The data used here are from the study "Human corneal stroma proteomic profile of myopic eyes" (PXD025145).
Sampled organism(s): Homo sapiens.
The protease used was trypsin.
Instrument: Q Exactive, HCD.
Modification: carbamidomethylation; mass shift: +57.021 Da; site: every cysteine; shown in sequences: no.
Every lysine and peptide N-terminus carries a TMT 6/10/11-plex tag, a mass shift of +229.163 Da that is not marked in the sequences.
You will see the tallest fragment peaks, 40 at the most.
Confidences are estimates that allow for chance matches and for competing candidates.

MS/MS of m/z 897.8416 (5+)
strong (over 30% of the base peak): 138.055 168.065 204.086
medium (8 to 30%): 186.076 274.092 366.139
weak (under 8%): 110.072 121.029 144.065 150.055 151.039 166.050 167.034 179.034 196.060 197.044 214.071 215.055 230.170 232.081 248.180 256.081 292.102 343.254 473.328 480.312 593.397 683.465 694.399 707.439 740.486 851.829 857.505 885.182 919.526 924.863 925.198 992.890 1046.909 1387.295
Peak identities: no assignments
Candidate: no confident match
Neutral mass: 4484.172 Da